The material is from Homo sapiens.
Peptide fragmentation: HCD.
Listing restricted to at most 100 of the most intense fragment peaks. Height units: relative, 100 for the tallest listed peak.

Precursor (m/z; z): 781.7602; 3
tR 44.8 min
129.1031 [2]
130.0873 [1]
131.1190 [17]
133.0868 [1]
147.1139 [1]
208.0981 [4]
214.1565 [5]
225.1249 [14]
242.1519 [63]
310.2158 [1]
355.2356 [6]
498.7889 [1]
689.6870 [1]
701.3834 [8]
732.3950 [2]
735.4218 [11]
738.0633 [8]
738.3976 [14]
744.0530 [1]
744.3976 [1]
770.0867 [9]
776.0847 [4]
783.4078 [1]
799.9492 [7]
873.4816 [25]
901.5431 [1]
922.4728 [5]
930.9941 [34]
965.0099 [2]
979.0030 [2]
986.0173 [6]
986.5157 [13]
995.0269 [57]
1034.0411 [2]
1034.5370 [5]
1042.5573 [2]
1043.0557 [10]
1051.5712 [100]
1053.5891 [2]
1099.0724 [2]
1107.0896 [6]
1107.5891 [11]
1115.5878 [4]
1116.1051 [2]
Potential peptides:
1. LQIQDFEGLQNRPRPQYLK	confident, 99%
Formula: C105H167N31O30; Calculated monoisotopic mass: 2342.2495 Da; Mass error: +3.9 ppm; Bond coverage: 10 of 18; From protein: NUAK family SNF1-like kinase 1 (NUAK1, O60285); Species: Homo sapiens; Neutral mass: 2342.259 Da; Order not shown by the fragments: G8-R12, P13-Y17
Annotated peaks: 147.11 is y1 | 901.54 is y7 | 735.42 is y12++ | 799.95 is y13++ | 873.48 is y14++ | 930.99 is y15++ | 995.03 is y16++ | 1051.57 is y17++ | 701.38 is y17+++ | 1115.59 is y18++ | 242.15 is b2 | 355.24 is b3 | 1042.56 is b17++ | 1099.07 is b18++ | 129.10 is y1-H2O | 130.09 is y1-NH3 | 922.47 is y15-NH3++ | 986.02 is y16-H2O++ | 986.52 is y16-NH3++ | 1043.06 is y17-NH3++ | 1107.09 is y18-NH3++ | 225.12 is b2-NH3 | 1034.04 is b17-NH3++ | 214.16 is a2 | 776.08 is p-NH3+++ | 1107.59 is y18-NH3++ iso1